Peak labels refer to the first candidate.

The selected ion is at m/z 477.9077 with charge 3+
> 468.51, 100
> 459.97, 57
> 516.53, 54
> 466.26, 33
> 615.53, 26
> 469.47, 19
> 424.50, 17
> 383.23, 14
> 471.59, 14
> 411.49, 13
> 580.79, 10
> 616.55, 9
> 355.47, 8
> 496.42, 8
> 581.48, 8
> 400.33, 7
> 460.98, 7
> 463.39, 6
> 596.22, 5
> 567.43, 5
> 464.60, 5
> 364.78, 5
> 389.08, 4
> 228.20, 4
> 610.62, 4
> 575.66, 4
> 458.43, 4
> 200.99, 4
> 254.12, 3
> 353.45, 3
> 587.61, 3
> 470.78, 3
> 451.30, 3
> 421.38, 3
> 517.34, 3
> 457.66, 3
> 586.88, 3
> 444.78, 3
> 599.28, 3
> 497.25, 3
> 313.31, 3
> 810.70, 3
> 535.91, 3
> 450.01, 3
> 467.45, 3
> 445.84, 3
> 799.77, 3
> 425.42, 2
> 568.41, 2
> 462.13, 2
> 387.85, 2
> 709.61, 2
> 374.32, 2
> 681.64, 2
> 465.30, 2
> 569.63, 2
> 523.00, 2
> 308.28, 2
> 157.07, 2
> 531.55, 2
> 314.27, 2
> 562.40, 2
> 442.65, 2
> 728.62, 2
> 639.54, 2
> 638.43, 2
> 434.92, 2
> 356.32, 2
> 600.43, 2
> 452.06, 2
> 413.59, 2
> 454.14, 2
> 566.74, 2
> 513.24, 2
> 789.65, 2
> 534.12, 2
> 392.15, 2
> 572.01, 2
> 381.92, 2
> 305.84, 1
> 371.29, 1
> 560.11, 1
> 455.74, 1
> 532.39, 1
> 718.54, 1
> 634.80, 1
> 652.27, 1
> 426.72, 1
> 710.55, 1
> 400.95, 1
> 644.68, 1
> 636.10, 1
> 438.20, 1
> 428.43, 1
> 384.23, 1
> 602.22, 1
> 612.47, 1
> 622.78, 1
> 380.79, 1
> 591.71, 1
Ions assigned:
y8(2+) 424.50
y9(2+) +A 459.97
y10(2+) +L 516.53
y11(2+) +E 580.79
y12(3+) +A 411.49
b2 +EA 200.99
b4-H2O 383.23
b8-H2O(2+) 355.47
b5-H2O or b11(2+) 496.42
b4-H2O M+1 384.23
Potential peptides:
1. EAAELAAAAGHQHR [confident]
PTMs: none
Bond coverage: 5 of 13
Neutral mass: 1430.701 Da

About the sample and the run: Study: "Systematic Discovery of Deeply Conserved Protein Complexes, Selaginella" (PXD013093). Derived from Selaginella moellendorffii. Conditions of this sample: run type: fraction series; material: green tissue; extract: native protein extract, size exclusion chromatography; fraction: SEC fraction 06. The protein sample was treated with trypsin for digestion. Data acquired on Orbitrap Fusion Lumos. Expect fragment mass errors of up to 0.5 m/z.